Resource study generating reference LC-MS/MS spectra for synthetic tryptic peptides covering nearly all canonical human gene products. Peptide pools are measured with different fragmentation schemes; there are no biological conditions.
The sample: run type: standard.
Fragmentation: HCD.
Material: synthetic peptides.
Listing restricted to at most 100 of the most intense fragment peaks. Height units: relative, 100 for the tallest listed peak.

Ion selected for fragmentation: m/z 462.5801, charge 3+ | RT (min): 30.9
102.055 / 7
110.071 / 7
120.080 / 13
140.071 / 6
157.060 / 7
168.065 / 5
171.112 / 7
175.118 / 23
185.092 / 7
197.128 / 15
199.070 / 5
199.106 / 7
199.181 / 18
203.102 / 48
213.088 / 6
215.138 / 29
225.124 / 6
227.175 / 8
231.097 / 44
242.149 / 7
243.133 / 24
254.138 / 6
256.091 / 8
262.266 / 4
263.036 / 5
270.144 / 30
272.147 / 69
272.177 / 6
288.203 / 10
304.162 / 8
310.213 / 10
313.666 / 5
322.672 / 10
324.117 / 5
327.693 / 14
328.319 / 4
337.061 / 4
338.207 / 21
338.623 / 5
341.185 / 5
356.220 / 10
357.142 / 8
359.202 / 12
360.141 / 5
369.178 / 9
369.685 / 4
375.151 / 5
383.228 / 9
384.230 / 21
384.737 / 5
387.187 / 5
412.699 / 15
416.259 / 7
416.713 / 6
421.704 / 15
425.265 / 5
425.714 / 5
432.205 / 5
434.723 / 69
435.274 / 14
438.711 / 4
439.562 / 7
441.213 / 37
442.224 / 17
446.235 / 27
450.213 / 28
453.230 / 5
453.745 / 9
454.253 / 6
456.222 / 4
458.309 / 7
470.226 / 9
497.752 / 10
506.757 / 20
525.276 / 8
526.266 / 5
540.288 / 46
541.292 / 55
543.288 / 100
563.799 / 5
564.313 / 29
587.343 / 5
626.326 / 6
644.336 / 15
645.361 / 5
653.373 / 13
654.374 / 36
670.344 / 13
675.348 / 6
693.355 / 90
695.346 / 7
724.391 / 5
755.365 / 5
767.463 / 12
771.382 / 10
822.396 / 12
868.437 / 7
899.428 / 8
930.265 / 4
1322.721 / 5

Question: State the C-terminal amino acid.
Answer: Arginine [R].

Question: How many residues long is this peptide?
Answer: Residues: 13.

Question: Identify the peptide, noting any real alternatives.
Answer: ELILGSETPSSPR 0.99

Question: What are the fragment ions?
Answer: a1 at 102.06; y1 at 175.12; a2 at 215.14; b2-H2O at 225.12; b2 at 243.13; y5²⁺ at 272.15; y6-H2O²⁺ at 313.67; y6²⁺ at 322.67; b3-H2O at 338.21; b3 at 356.22; y3 at 359.20; int. PSSP at 369.18; int. GSET at 375.15; y7²⁺ at 387.19; y8-H2O²⁺ at 421.70; y4 at 446.24; y9-H2O²⁺ at 450.21; y10-H2O²⁺ at 506.76; y5-H2O at 525.28; y5-NH3 at 526.27; y5 at 543.29; y6-H2O at 626.33; y6 at 644.34; b7-H2O at 724.39; y7-H2O at 755.37; y9-H2O at 899.43

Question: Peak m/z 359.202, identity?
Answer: You are looking at y3 at m/z 359.202, which corresponds to the last 3 residues (SPR), charge 1+.

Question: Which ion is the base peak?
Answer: m/z 543.288, ion y5, the last 5 residues (PSSPR), charge 1+.

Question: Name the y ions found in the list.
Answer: y1, y3, y4, y5, y6 and y7.